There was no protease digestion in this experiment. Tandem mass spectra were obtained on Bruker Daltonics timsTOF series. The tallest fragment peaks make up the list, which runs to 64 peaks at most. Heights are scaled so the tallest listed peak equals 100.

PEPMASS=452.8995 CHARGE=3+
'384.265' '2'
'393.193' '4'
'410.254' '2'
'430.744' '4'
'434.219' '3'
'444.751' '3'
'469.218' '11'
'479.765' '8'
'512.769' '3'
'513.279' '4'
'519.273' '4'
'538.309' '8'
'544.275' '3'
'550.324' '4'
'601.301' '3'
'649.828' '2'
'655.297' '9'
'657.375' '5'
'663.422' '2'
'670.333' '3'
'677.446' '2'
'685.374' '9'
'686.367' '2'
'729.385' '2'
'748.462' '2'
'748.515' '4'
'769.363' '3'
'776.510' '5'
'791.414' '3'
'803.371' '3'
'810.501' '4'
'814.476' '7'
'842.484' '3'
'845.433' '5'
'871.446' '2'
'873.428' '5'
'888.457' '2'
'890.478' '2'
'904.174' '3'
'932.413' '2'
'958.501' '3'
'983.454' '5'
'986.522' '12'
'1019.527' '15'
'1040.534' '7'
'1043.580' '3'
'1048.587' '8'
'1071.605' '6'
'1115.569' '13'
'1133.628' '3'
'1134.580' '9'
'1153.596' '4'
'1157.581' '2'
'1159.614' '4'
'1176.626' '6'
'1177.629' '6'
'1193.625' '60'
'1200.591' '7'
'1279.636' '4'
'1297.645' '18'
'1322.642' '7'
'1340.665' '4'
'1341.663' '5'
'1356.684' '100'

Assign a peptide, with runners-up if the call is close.
RLREFWMRY
Confidence: firm

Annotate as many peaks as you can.
444.75 = b(6)^2, 469.22 = y(3), 538.31 = b(4)-NH3, 544.28 = y(7)^2, 655.30 = y(4), 685.37 = b(5)-NH3, 686.37 = b(5)-NH3 isotope, 871.45 = b(6)-NH3, 888.46 = b(6), 1019.53 = b(7), 1157.58 = b(8)-H2O, 1200.59 = y(8), 1356.68 = p

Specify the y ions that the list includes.
y3, y4, y7 and y8.

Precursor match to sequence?
The calculated m/z is 452.9046, so the error is -11.4 ppm.

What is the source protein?
Nardilysin (NRDC, O43847), residues 365 to 373.